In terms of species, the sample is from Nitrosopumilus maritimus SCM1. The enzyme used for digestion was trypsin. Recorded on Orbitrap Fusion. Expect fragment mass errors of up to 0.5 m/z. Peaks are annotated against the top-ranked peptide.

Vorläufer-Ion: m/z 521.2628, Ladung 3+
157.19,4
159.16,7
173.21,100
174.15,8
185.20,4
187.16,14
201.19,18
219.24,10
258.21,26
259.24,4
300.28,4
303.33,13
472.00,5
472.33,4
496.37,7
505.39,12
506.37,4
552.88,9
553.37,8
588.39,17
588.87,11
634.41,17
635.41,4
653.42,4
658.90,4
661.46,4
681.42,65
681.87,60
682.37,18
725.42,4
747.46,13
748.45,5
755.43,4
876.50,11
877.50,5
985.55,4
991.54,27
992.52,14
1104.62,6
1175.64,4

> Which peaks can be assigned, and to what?
303.33,y2 +RK
505.39,y4 +SD
634.41,y5 +E
747.46,y6 +L
876.50,y7 +E
991.54,y8 +D
496.37,y8(2+)
1104.62,y9 +L
552.88,y9(2+)
1175.64,y10 +A
588.39,y10(2+)
681.42,y12(2+) +GE
201.19,b2 +SL
258.21,b3 +G
173.21,a2
506.37,y4+i
635.41,y5+i
748.45,y6+i
877.50,y7+i
992.52,y8+i

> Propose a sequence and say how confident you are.
SLGEALDELESDRK
Reliability: 0.99

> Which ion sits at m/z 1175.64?
The peak at m/z 1175.64 is the ion y10, which here means the last 10 residues (ALDELESDRK), charge 1+.

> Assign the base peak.
For m/z 173.21, the assignment is a2: the first 2 residues (SL), charge 1+, minus CO.